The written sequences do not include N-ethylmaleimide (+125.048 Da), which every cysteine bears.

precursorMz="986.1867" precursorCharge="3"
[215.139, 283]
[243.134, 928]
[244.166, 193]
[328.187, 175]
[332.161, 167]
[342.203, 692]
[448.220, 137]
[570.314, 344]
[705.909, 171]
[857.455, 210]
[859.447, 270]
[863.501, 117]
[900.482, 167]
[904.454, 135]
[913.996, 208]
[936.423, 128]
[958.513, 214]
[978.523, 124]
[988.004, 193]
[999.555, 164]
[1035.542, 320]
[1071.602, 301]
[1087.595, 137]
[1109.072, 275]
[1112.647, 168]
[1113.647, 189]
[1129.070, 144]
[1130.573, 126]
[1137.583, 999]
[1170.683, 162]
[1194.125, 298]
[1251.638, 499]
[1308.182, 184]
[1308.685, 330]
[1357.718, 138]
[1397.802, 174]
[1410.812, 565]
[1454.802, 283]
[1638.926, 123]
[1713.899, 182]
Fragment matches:
  215.14 a2
  243.13 b2
  244.17 y2
  328.19 VID internal
  342.20 b3
  570.31 b5
  857.46 y17++
  859.45 y8
  914.00 y18++
  958.51 y9
  978.52 y19++
  1035.54 y20++
  1071.60 y10
  1109.07 y21++
  1129.07 y22-NH3++
  1130.57 b10
  1137.58 y22++
  1194.13 y23++
  1251.64 y24++
  1308.18 y25++
  1308.69 y25++ iso1
  1397.80 y14
  1713.90 y17
Putative peptide: LEVIDLGFNEINSDGGLVLVNAMGNKPK
Confidence: 99%
Formula: C130H214N34O42S; Calculated mass: 2955.5376 Da; Intensity explained: 70%; Bond coverage: 15 of 27; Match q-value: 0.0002; Residues the ladder does not order: L1-E2, N12-D14, G15-V18, N21-K26, P27-K28

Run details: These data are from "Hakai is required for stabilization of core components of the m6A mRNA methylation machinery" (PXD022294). The sample derives from Drosophila melanogaster. Recorded for this sample: strain: S2R+; material: cells; silac mix: Hakai knockdown (heavy) vs lacZ control knockdown (light), forward. Digestion protease: trypsin. Instrument = Q Exactive Plus; fragmentation = HCD.